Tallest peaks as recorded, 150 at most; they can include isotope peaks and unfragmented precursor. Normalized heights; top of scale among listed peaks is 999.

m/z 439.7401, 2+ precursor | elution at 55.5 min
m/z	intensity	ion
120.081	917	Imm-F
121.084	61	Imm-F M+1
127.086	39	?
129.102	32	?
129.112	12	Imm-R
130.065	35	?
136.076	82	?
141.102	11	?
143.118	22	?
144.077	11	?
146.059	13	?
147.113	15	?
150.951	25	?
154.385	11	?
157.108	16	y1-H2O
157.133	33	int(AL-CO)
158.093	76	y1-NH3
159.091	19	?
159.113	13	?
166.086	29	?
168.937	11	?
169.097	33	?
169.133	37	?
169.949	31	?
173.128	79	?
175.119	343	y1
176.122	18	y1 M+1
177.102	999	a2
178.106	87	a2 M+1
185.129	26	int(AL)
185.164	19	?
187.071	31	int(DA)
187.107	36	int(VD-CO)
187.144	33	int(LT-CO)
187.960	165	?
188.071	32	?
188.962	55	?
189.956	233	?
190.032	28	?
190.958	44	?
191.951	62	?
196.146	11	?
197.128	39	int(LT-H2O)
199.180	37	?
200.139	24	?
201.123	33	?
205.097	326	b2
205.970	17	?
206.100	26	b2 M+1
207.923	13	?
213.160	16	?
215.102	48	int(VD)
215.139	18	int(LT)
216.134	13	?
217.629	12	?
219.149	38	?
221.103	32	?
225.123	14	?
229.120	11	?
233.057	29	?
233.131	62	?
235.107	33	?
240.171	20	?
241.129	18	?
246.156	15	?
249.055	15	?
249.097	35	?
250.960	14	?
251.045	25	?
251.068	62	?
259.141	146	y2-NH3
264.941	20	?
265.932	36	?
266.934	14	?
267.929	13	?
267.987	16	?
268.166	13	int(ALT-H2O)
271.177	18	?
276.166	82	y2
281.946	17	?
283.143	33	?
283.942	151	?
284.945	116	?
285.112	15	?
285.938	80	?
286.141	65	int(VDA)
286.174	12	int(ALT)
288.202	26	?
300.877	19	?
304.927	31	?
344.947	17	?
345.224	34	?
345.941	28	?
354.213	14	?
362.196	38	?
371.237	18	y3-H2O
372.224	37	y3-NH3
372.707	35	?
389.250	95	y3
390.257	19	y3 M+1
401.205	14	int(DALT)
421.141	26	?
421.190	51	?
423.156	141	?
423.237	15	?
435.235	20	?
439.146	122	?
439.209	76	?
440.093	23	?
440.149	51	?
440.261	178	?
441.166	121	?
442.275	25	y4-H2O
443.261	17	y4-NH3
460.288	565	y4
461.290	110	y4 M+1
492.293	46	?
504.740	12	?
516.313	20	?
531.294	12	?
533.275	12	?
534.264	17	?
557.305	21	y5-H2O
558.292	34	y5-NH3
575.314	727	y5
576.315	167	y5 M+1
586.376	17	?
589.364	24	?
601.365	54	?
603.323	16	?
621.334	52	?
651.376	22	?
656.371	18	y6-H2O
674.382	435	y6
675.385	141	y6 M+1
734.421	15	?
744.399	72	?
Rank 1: GFVDALTR (0.99)
Modifications: none
Formula: C39H63N11O12
Theoretical neutral mass: 877.4658 Da
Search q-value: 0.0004
Precursor neutral mass: 877.466 Da
Order not shown by the fragments: G1-F2

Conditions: The proteins had been digested by trypsin.